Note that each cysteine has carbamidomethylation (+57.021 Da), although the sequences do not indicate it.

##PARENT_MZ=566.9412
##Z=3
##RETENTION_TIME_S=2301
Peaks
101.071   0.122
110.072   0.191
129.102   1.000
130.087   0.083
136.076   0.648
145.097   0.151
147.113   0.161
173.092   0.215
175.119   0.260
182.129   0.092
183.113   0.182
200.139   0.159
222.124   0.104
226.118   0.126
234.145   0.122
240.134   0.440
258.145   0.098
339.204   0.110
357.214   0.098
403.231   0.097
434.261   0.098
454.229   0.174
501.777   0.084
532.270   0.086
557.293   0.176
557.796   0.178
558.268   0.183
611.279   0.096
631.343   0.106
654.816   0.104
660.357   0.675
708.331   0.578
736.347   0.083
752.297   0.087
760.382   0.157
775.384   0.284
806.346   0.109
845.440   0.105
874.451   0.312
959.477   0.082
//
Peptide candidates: {"QVYTEQNKPTGYDR": "90%"}
Theoretical neutral mass: 1697.8009 Da | Precursor mass error: +0.5 ppm | Intensity explained: 25% | Bond coverage: 5 of 13 | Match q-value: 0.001 | Source protein: Dolichyl-diphosphooligosaccharide--protein glycosyltransferase subunit STT3A (DPMN_022692, A0A9D4NMX3) | Residues: 656-669 | Precursor neutral mass: 1697.802 Da | Cleavage: one end was not made by the enzyme | Order not shown by the fragments: Q1-V2, T4-K8, T10-D13
Marked peaks:
mz,ion
101.071,a1
136.076,immonium Y
175.119,y1
200.139,a2
611.279,y5
654.816,y11(2+)
708.331,y6
736.347,y12(2+)

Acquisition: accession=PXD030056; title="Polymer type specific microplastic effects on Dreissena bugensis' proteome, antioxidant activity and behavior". The analysed material came from Dreissena rostriformis bugensis. Recorded for this sample: material: digestive gland. The enzyme used for digestion was trypsin. Source instrument: Q Exactive HF-X.